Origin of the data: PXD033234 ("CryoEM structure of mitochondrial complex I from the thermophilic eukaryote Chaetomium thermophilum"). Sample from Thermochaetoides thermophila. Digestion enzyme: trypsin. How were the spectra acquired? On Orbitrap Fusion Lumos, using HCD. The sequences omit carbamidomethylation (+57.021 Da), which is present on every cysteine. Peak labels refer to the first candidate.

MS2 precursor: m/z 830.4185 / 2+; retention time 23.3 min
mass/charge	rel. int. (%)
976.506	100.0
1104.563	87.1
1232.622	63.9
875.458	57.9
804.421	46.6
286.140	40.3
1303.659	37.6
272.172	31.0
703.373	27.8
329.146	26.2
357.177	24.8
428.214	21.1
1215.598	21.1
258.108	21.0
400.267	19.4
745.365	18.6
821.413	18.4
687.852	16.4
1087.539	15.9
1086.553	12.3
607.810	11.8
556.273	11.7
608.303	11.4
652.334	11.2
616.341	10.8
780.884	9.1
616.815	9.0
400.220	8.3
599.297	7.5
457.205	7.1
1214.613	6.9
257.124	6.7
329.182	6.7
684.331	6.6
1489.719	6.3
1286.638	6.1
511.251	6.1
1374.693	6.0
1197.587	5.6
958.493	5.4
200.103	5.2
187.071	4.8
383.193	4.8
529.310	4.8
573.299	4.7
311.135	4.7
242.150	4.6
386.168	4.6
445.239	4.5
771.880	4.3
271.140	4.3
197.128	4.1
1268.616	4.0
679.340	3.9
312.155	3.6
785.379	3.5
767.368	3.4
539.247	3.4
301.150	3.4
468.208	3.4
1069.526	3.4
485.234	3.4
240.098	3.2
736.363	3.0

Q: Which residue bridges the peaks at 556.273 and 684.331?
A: The gap comes to 128.058. The residue that fits is glutamine (Q), residue mass 128.059.

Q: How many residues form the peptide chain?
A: 16 residues.

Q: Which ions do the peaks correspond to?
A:
AD internal	187.071
AQ internal	200.103
QQ internal	257.124
ADA internal	258.108
AAQ internal	271.140
y(2)	272.172
b(3)	286.140
QTA internal	301.150
ADAA internal	329.146
a(4)	329.182
b(4)	357.177
DAAQ internal	386.168
a(5)	400.220
y(3)	400.267
b(5)	428.214
y(4)	529.310
b(6)-17	539.247
b(6)	556.273
y(11)-18(2+)	607.810
y(11)-17(2+)	608.303
y(5)	616.341
y(11)(2+)	616.815
y(12)(2+)	652.334
y(13)-17(2+)	679.340
b(7)	684.331
y(13)(2+)	687.852
y(6)	703.373
y(14)-18(2+)	736.363
y(14)(2+)	745.365
b(8)-18	767.368
y(15)-18(2+)	771.880
y(15)(2+)	780.884
b(8)	785.379
y(7)	804.421
prec-18(2+)	821.413
y(8)	875.458
y(9)-18	958.493
y(9)	976.506
y(10)-18	1086.553
y(10)-17	1087.539
y(10)	1104.563
y(11)-18	1214.613
y(11)-17	1215.598
y(11)	1232.622
y(12)-17	1286.638
y(12)	1303.659
y(13)	1374.693
y(14)	1489.719

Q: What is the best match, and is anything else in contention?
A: {"VADAAQQTATSSEKPR": 0.99}

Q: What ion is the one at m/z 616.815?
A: Peak at m/z 616.815, assigned y(11)(2+): the last 11 residues (QQTATSSEKPR), charge 2+.

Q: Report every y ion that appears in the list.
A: y2, y3, y4, y5, y6, y7, y8, y9, y10, y11, y12, y13, y14 and y15.